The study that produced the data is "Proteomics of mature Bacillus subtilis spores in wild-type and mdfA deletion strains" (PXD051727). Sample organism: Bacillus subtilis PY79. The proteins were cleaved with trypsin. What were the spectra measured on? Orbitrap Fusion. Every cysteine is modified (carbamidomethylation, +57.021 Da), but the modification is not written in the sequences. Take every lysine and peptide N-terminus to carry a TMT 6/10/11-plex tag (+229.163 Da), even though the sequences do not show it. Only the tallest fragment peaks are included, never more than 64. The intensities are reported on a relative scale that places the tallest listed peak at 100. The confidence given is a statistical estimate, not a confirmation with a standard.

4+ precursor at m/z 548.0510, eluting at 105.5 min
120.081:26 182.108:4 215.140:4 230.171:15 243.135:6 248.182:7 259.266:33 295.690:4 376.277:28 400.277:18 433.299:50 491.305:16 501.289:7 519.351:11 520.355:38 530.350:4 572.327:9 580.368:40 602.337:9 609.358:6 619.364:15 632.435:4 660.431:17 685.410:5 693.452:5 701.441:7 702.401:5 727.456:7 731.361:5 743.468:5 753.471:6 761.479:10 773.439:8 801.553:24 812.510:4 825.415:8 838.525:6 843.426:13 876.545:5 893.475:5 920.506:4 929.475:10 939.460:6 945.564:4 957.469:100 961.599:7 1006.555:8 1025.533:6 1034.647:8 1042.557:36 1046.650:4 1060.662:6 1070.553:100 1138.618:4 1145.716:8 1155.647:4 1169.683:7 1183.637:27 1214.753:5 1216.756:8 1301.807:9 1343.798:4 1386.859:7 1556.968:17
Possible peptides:
1) LGFITTTLEFAM[Oxidation]QDK - 90%
Modifications: oxidation on M12
Interpreted peaks: 120.081 = Imm-F, 230.171 = cleaved tag, 376.277 = y1, 400.277 = b2, 491.305 = y2, 519.351 = a3, 602.337 = y3-NH3, 619.364 = y3, 632.435 = a4, 660.431 = b4, 702.401 = y4-CH4SO, 743.468 = b5-H2O, 761.479 = b5, 773.439 = y5-CH4SO, 920.506 = y6-CH4SO, 945.564 = b7-H2O
Probable second peptide in the scan: HELSM[Oxidation]NLLLEALFGK (4+, m/z 548.06): 433.299 = y2, 580.368 = y3, 609.358 = b3, 693.452 = y4, 843.426 = b5, 957.469 = b6, 1070.553 = b7, 1183.637 = b8